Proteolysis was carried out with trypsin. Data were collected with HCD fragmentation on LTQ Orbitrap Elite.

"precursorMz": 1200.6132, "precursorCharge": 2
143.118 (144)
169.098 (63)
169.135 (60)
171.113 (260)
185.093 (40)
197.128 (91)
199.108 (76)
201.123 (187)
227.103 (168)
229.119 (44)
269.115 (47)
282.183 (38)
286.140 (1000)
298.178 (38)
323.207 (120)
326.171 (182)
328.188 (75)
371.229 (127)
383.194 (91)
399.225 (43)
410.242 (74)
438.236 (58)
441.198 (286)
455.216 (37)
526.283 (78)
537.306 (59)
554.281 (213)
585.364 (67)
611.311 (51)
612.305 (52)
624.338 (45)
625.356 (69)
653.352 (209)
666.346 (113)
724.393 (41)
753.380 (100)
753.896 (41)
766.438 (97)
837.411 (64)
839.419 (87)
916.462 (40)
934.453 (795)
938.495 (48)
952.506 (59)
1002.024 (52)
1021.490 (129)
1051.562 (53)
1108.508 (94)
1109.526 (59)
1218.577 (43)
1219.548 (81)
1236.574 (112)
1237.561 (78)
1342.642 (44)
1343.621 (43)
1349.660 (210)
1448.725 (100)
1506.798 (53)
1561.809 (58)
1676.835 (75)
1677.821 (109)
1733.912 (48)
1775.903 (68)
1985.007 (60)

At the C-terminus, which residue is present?
Tyrosine (Y).

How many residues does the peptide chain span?
22 amino acid residues.

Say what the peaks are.
269.115 (y2 +SY), 837.411 (y7), 934.453 (y8 +P), 1021.490 (y9 +S), 1108.508 (y10 +S), 1236.574 (y11 +Q), 1349.660 (y12 +I), 1448.725 (y13 +V), 1561.809 (y14 +L), 1676.835 (y15 +D), 1775.903 (y16 +V), 171.113 (b2 +GL), 286.140 (b3 +D), 399.225 (b4 +I), 724.393 (b7 +PEV), 839.419 (b8 +D), 952.506 (b9 +L), 1051.562 (b10 +V), 1002.024 (b19++), 1218.577 (y11-H2O), 1219.548 (y11-NH3), 1985.007 (y18-NH3), 143.118 (a2), 371.229 (a4), 185.093 (SP internal), 199.108 (PE-CO internal), 201.123 (LD-CO internal), 227.103 (PE internal), 229.119 (LD internal), 323.207 (PPK internal), 326.171 (DIP internal), 328.188 (VDL internal), 410.242 (SPPK internal), 438.236 (PPKD internal), 441.198 (PEVD internal), 455.216 (DIPE internal), 537.306 (PPKDV internal), 554.281 (PEVDL internal), 653.352 (PEVDLV internal), 666.346 (PPKDVE internal)

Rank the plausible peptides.
GLDIPEVDLVIQSSPPKDVESY, 99%